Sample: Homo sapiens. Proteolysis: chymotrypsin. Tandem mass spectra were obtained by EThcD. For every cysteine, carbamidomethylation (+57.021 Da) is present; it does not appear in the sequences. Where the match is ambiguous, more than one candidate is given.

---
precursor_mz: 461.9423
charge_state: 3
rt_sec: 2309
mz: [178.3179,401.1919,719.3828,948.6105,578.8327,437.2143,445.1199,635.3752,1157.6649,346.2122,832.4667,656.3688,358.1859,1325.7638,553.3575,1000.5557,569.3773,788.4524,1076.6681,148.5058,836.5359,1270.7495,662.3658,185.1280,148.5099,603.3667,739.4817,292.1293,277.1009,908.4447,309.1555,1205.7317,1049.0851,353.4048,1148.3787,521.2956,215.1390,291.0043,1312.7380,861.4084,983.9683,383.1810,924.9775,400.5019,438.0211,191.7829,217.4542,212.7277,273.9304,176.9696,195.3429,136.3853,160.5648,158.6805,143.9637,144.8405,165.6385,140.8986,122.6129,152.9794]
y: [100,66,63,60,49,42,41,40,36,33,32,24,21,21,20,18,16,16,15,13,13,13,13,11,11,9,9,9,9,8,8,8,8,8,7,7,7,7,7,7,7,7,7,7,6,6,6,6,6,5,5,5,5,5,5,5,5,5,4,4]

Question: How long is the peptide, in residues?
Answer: 12 residues in total.

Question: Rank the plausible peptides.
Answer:
* YQQKPGLAPRLL (99%)

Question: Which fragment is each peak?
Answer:
y(5)+ 569.3773
y(7)+ 739.4817
y(8)+ 836.5359
z(5)+ 553.3575
z(9)+ 948.6105
z(10)+ 1076.6681
b(2)+ 292.1293
c(2)+ 309.1555
c(3)+ 437.2143
c(5)+ 662.3658
c(6)+ 719.3828
c(7)+ 832.4667
c(9)+ 1000.5557
c(10)++ 578.8327
c(11)++ 635.3752
z(11)+H+ 1205.7317

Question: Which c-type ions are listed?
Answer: c2, c3, c5, c6, c7, c9, c10 and c11.

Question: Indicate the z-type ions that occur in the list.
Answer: z5, z9 and z10.

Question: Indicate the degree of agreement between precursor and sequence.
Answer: The error is +1.2 ppm relative to the theoretical m/z of 461.9417.